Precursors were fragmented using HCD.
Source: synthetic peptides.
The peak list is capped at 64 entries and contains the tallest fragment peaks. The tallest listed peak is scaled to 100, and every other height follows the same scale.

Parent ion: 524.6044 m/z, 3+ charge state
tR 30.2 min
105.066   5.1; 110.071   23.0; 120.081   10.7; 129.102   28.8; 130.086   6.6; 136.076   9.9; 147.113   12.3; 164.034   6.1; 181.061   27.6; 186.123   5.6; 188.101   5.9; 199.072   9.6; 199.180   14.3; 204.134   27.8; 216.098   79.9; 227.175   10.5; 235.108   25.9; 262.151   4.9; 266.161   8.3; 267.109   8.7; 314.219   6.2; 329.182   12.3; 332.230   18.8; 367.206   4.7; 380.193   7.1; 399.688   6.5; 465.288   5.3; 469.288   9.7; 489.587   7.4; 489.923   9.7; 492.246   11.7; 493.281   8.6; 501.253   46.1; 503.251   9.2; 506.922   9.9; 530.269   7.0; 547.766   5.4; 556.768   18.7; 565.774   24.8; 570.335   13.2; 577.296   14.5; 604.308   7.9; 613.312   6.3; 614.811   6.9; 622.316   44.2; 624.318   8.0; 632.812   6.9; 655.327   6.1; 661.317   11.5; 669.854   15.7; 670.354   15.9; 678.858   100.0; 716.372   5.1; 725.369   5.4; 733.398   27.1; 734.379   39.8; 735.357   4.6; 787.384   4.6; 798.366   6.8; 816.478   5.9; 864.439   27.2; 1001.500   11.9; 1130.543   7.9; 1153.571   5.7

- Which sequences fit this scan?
  SQLLEHMYTHKGK (prob. 99%)

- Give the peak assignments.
  H immonium = 110.071; y1-H2O = 129.102; y1-NH3 = 130.086; Y immonium = 136.076; y1 = 147.113; y2-H2O = 186.123; a2 = 188.101; b2-NH3 = 199.072; internal LL-CO = 199.180; y2 = 204.134; b2 = 216.098; internal LL = 227.175; internal HK = 266.161; internal EH = 267.109; y3-H2O = 314.219; b3 = 329.182; y3 = 332.230; y6++ = 367.206; internal LEH = 380.193; y4 = 469.288; y8-H2O++ = 492.246; y8++ = 501.253; internal YTHK = 530.269; y9-H2O++ = 556.768; y9++ = 565.774; y5 = 570.335; y10-H2O++ = 613.312; y10++ = 622.316; y11-H2O++ = 669.854; y11-H2O++ iso1 = 670.354; y11++ = 678.858; y6-NH3 = 716.372; y6 = 733.398; y12-NH3++ = 734.379; y7 = 864.439; y8 = 1001.500; y9 = 1130.543

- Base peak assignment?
  The signal at m/z 678.858 corresponds to y11++, namely the last 11 residues (LLEHMYTHKGK), charge 2+.

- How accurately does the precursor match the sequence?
  That is an error of -0.8 ppm, since the calculated m/z is 524.6048.